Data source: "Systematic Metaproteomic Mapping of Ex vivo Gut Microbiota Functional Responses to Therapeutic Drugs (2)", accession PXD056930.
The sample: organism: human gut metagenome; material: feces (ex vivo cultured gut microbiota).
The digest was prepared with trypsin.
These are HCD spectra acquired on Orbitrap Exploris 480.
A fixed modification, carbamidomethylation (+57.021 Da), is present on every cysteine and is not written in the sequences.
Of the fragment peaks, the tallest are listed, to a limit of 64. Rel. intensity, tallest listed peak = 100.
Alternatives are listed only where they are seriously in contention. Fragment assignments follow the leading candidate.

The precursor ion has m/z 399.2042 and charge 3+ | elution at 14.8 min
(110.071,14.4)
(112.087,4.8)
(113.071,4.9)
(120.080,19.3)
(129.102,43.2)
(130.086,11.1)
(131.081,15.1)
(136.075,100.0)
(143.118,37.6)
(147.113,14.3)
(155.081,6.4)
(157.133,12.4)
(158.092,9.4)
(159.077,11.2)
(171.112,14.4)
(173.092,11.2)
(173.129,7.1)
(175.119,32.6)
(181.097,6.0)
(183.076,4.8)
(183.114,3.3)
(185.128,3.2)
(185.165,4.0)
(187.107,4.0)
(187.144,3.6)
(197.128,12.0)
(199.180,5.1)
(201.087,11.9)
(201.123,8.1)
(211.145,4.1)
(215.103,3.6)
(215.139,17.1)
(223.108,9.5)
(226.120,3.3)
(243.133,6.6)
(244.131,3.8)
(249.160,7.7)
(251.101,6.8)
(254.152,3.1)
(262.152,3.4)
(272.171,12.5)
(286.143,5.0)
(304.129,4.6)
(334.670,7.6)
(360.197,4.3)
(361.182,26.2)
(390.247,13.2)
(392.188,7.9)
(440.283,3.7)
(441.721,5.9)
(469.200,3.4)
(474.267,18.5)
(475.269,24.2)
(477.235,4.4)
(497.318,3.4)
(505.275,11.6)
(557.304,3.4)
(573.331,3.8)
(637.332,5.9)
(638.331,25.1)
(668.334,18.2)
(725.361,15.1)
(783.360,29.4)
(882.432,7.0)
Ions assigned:
175.119 → y_1
262.152 → y_2
390.247 → y_3
505.275 → y_4
668.334 → y_5
334.670 → y_5++
783.360 → y_6
392.188 → y_6++
882.432 → y_7
441.721 → y_7++
477.235 → y_8++
243.133 → b_2
158.092 → y_1-NH3
244.131 → y_4-H2O++
215.139 → a_2
112.087 → Imm-R-NH3
136.075 → Imm-Y
Top hit: IEAVDYDKSR (99%)
Monoisotopic mass: 1194.5881 Da
Error: +2.3 ppm
Explained intensity: 37%
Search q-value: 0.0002
Observed mass: 1194.591 Da